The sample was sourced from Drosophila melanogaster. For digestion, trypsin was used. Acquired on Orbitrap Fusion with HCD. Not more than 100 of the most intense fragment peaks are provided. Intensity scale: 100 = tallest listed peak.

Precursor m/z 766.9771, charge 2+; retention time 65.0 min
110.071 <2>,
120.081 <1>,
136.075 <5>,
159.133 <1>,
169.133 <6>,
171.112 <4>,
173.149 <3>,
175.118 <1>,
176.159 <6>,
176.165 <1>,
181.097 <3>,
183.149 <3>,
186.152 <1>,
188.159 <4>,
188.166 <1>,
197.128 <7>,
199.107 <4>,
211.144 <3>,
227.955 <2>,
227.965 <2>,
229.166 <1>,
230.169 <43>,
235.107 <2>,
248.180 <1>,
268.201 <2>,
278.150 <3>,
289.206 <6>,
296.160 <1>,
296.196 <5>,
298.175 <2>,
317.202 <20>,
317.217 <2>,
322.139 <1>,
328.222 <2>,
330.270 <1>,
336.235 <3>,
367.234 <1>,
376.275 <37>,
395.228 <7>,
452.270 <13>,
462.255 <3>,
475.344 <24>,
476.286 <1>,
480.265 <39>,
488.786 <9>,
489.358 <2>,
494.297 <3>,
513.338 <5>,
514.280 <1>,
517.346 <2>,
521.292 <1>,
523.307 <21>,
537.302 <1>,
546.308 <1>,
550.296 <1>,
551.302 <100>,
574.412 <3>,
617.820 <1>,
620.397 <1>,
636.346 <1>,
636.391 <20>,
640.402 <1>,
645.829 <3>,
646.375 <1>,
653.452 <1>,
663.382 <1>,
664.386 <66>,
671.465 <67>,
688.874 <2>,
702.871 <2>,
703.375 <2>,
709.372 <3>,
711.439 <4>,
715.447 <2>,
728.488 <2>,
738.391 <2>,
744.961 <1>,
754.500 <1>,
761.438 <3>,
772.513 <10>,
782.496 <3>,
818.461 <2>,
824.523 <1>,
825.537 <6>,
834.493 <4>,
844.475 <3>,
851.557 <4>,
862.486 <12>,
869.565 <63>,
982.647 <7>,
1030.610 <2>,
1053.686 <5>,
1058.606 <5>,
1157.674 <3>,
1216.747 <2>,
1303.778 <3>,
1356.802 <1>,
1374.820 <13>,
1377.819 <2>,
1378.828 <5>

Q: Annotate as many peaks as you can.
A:
- y1+, 376.275
- y2+, 475.344
- y3+, 574.412
- y4+, 671.465
- y5+, 772.513
- y6+, 869.565
- y7+, 982.647
- y8+, 1053.686
- y9+, 1216.747
- b1+, 317.202
- b2+, 480.265
- b3+, 551.302
- b4+, 664.386
- b5+, 761.438
- b6+, 862.486
- b8+, 1058.606
- b9+, 1157.674
- y4-H2O+, 653.452
- y5-H2O+, 754.500
- y6-H2O+, 851.557
- b2-H2O+, 462.255
- b4-H2O+, 646.375
- b6-H2O+, 844.475
- a1+, 289.206
- a2+, 452.270
- a3+, 523.307
- a4+, 636.391
- a6+, 834.493
- a8+, 1030.610
- internal PV-CO, 169.133
- internal PT-CO, 171.112
- internal PT-H2O, 181.097
- internal LP-CO, 183.149
- internal PV, 197.128
- internal PT, 199.107
- internal LP, 211.144
- internal YA, 235.107
- internal PTP-H2O, 278.150
- internal PTP, 296.160
- internal PVV, 296.196
- internal TPV, 298.175
- internal PTPV, 395.228
- internal PTPVV, 494.297
- imm. Y, 136.075
- tag ion, 230.169

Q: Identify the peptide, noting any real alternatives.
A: [TMT6plex]-SYALPTPVVK[TMT6plex] - high

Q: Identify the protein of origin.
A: Cuticular protein 31A (Cpr31A, Q8IPD5), residues 75 to 84.

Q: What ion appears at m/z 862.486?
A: The identity of the m/z 862.486 peak is b6+: the first 6 residues (SYALPT), charge 1+.

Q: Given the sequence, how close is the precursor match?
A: The calculated m/z equals 766.9763; accordingly, the error equals +1.1 ppm.